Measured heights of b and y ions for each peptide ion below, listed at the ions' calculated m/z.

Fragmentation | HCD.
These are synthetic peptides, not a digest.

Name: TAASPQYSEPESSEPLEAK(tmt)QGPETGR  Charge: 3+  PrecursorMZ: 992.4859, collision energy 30
- m/z=1511.838, I=8 (y12)
- m/z=1323.148, I=10 (y22++)
- m/z=1172.658, I=11 (y9)
- m/z=1129.061, I=40 (y19++)
- m/z=1085.545, I=12 (y18++)
- m/z=1021.024, I=100 (y17++)
- m/z=972.497, I=11 (y16++)
- m/z=935.411, I=6 (b9)
- m/z=907.976, I=33 (y15++)
- m/z=864.460, I=10 (y14++)
- m/z=806.368, I=4 (b8)
- m/z=756.423, I=43 (y12++)
- m/z=744.363, I=8 (y7)
- m/z=719.336, I=8 (b7)
- m/z=616.305, I=10 (y6)
- m/z=586.833, I=21 (y9++)
- m/z=559.283, I=6 (y5)
- m/z=556.273, I=8 (b6)
- m/z=428.214, I=6 (b5)
- m/z=333.188, I=12 (y3)
- m/z=331.161, I=17 (b4)
- m/z=244.129, I=31 (b3)
- m/z=232.140, I=4 (y2)
- m/z=175.119, I=4 (y1)
- m/z=173.092, I=39 (b2)

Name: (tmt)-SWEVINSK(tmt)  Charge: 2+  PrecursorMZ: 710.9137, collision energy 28
- m/z=1104.625, I=28 (y7)
- m/z=1045.552, I=9 (b7)
- m/z=958.520, I=18 (b6)
- m/z=918.546, I=29 (y6)
- m/z=844.477, I=44 (b5)
- m/z=789.503, I=59 (y5)
- m/z=731.393, I=81 (b4)
- m/z=690.435, I=86 (y4)
- m/z=632.324, I=100 (b3)
- m/z=577.351, I=82 (y3)
- m/z=503.282, I=33 (b2)
- m/z=463.308, I=40 (y2)
- m/z=376.276, I=34 (y1)
- m/z=317.202, I=78 (b1)

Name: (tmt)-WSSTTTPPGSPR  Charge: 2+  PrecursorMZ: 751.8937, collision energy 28
- m/z=1087.538, I=50 (y11)
- m/z=893.457, I=100 (b6)
- m/z=610.331, I=100 (y6)
- m/z=416.250, I=50 (b1)

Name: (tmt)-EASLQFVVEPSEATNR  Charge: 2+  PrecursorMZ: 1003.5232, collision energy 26
- m/z=1647.834, I=15 (y15)
- m/z=1576.797, I=21 (y14)
- m/z=1545.800, I=9 (b12)
- m/z=1489.765, I=10 (y13)
- m/z=1376.680, I=19 (y12)
- m/z=1248.622, I=30 (y11)
- m/z=1232.672, I=75 (b9)
- m/z=1103.630, I=41 (b8)
- m/z=1101.553, I=26 (y10)
- m/z=905.493, I=39 (b6)
- m/z=903.417, I=43 (y8)
- m/z=774.374, I=100 (y7)
- m/z=758.425, I=35 (b5)
- m/z=630.366, I=27 (b4)
- m/z=517.282, I=17 (b3)
- m/z=461.247, I=23 (y4)
- m/z=430.250, I=11 (b2)
- m/z=359.213, I=24 (b1)
- m/z=175.119, I=9 (y1)

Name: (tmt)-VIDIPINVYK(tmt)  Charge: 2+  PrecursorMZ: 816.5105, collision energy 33
- m/z=1303.782, I=8 (y9)
- m/z=1256.745, I=3 (b9)
- m/z=1190.698, I=11 (y8)
- m/z=1093.682, I=6 (b8)
- m/z=1075.671, I=17 (y7)
- m/z=994.613, I=6 (b7)
- m/z=962.587, I=63 (y6)
- m/z=880.570, I=5 (b6)
- m/z=865.534, I=3 (y5)
- m/z=767.486, I=4 (b5)
- m/z=752.450, I=12 (y4)
- m/z=670.434, I=80 (b4)
- m/z=638.407, I=9 (y3)
- m/z=557.350, I=100 (b3)
- m/z=539.339, I=29 (y2)
- m/z=538.339, I=1 (y7++)
- m/z=481.797, I=2 (y6++)
- m/z=442.323, I=29 (b2)
- m/z=376.276, I=28 (y1)
- m/z=329.239, I=34 (b1)

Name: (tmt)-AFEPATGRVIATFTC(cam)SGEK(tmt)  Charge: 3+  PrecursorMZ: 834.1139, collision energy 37
- m/z=1229.603, I=12 (y9)
- m/z=1158.566, I=12 (y8)
- m/z=1100.567, I=19 (y18++)
- m/z=1063.033, I=12 (b18++)
- m/z=1057.519, I=12 (y7)
- m/z=1027.033, I=12 (y17++)
- m/z=962.512, I=62 (y16++)
- m/z=910.450, I=25 (y6)
- m/z=846.456, I=12 (b6)
- m/z=809.402, I=25 (y5)
- m/z=795.946, I=6 (b13++)
- m/z=745.408, I=19 (b5)
- m/z=722.411, I=6 (b12++)
- m/z=671.888, I=6 (b11++)
- m/z=649.372, I=25 (y4)
- m/z=636.369, I=6 (b10++)
- m/z=577.318, I=100 (b3)
- m/z=562.340, I=25 (y3)
- m/z=530.293, I=38 (b8++)
- m/z=505.318, I=12 (y2)
- m/z=448.276, I=38 (b2)
- m/z=376.276, I=62 (y1)
- m/z=301.207, I=69 (b1)

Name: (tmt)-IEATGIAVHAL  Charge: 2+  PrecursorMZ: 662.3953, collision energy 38
- m/z=984.593, I=59 (b8)
- m/z=885.524, I=100 (b7)
- m/z=814.487, I=46 (b6)
- m/z=701.403, I=53 (b5)
- m/z=644.382, I=11 (b4)
- m/z=596.848, I=7 (b10++)
- m/z=561.329, I=19 (b9++)
- m/z=543.334, I=9 (b3)
- m/z=510.303, I=2 (y5)
- m/z=472.297, I=12 (b2)
- m/z=439.266, I=4 (y4)
- m/z=343.254, I=10 (b1)
- m/z=340.198, I=51 (y3)
- m/z=203.139, I=3 (y2)

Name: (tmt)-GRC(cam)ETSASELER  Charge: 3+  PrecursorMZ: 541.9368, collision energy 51
- m/z=1181.510, I=2 (y10)
- m/z=1078.515, I=2 (b8)
- m/z=1021.480, I=4 (y9)
- m/z=991.483, I=2 (b7)
- m/z=920.446, I=3 (b6)
- m/z=892.437, I=9 (y8)
- m/z=791.389, I=12 (y7)
- m/z=732.366, I=2 (b4)
- m/z=704.357, I=13 (y6)
- m/z=633.320, I=15 (y5)
- m/z=604.282, I=5 (b9++)
- m/z=603.323, I=2 (b3)
- m/z=546.288, I=6 (y4)
- m/z=539.761, I=11 (b8++)
- m/z=496.245, I=12 (b7++)
- m/z=460.727, I=21 (b6++)
- m/z=446.722, I=20 (y8++)
- m/z=443.293, I=13 (b2)
- m/z=417.246, I=20 (y3)
- m/z=366.687, I=11 (b4++)
- m/z=352.682, I=21 (y6++)
- m/z=304.162, I=9 (y2)
- m/z=302.165, I=4 (b3++)
- m/z=287.192, I=13 (b1)
- m/z=222.150, I=17 (b2++)
- m/z=175.119, I=100 (y1)

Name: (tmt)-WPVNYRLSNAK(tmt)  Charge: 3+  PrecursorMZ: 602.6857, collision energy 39
- m/z=889.477, I=7 (b5)
- m/z=761.472, I=32 (y5)
- m/z=726.414, I=32 (b4)
- m/z=695.904, I=100 (y10++)
- m/z=648.388, I=43 (y4)
- m/z=647.377, I=4 (y9++)
- m/z=612.371, I=25 (b3)
- m/z=597.843, I=7 (y8++)
- m/z=561.356, I=21 (y3)
- m/z=540.822, I=4 (y7++)
- m/z=523.293, I=14 (b6++)
- m/z=513.302, I=7 (b2)
- m/z=459.290, I=4 (y6++)
- m/z=447.313, I=29 (y2)
- m/z=416.250, I=100 (b1)
- m/z=376.276, I=50 (y1)

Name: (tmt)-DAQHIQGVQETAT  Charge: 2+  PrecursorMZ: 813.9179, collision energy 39
- m/z=1078.584, I=4 (b8)
- m/z=979.516, I=8 (b7)
- m/z=922.494, I=9 (b6)
- m/z=794.436, I=22 (b5)
- m/z=681.352, I=81 (b4)
- m/z=668.346, I=3 (b10++)
- m/z=603.825, I=8 (b9++)
- m/z=544.293, I=100 (b3)
- m/z=539.796, I=15 (b8++)
- m/z=490.262, I=68 (b7++)
- m/z=461.751, I=36 (b6++)
- m/z=416.234, I=16 (b2)
- m/z=345.197, I=13 (b1)
- m/z=191.103, I=2 (y2)
- m/z=120.066, I=2 (y1)

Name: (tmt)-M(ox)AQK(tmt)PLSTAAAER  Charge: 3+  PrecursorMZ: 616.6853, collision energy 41
- m/z=1272.747, I=2 (y10)
- m/z=915.489, I=90 (y9)
- m/z=837.468, I=3 (b12++)
- m/z=818.437, I=9 (y8)
- m/z=772.947, I=3 (b11++)
- m/z=737.429, I=17 (b10++)
- m/z=736.425, I=50 (y12++)
- m/z=705.353, I=10 (y7)
- m/z=701.910, I=9 (b9++)
- m/z=700.907, I=14 (y11++)
- m/z=666.391, I=5 (b8++)
- m/z=636.877, I=14 (y10++)
- m/z=618.321, I=14 (y6)
- m/z=615.868, I=4 (b7++)
- m/z=576.301, I=3 (b3)
- m/z=572.352, I=5 (b6++)
- m/z=517.273, I=11 (y5)
- m/z=467.283, I=12 (b4++)
- m/z=448.243, I=2 (b2)
- m/z=446.236, I=8 (y4)
- m/z=377.206, I=5 (b1)
- m/z=375.199, I=4 (y3)
- m/z=304.162, I=4 (y2)
- m/z=175.119, I=100 (y1)

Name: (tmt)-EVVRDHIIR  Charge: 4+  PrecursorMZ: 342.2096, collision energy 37
- m/z=828.478, I=2 (b5)
- m/z=653.373, I=4 (y5)
- m/z=557.350, I=14 (b3)
- m/z=538.346, I=10 (y4)
- m/z=504.309, I=4 (y8++)
- m/z=483.272, I=7 (b6++)
- m/z=458.281, I=38 (b2)
- m/z=454.775, I=7 (y7++)
- m/z=414.742, I=87 (b5++)
- m/z=405.241, I=4 (y6++)
- m/z=401.287, I=34 (y3)
- m/z=360.212, I=8 (b7+++)
- m/z=359.213, I=61 (b1)
- m/z=357.229, I=26 (b4++)
- m/z=327.190, I=1 (y5++)
- m/z=288.203, I=100 (y2)
- m/z=269.677, I=4 (y4++)
- m/z=175.119, I=78 (y1)